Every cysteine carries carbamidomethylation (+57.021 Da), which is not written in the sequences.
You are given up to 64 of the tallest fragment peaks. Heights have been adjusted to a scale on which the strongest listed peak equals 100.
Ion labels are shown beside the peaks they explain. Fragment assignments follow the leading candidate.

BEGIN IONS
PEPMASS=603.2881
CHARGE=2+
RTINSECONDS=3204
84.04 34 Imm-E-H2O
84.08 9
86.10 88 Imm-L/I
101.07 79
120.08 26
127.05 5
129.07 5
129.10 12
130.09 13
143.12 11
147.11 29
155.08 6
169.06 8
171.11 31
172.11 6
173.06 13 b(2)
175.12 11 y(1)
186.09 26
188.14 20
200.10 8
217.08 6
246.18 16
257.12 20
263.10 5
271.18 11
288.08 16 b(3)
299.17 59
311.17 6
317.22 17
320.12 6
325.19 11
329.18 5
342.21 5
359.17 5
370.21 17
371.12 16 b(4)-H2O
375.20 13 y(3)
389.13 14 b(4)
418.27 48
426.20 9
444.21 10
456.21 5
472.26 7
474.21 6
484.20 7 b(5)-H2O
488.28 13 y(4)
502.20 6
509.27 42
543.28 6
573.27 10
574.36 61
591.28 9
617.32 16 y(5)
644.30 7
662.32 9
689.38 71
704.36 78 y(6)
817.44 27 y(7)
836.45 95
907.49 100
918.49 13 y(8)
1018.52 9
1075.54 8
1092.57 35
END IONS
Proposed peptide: N(deam)GDTLSEIAER
Confidence in the match: 0.99
Elemental formula: C48H80N14O22 | Calculated monoisotopic mass: 1204.5572 Da | Precursor error: +3.7 ppm | Share of listed intensity explained: 26% | Bonds covered: 8 of 10 | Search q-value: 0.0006 | Residues the ladder does not order: N1-G2, A9-E10

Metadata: The sample material stems from Segatella baroniae B14. The sample: strain: B14; material: cells; medium: M2-B. Enzyme: trypsin. Tandem mass spectra were obtained on Q Exactive HF by means of HCD fragmentation.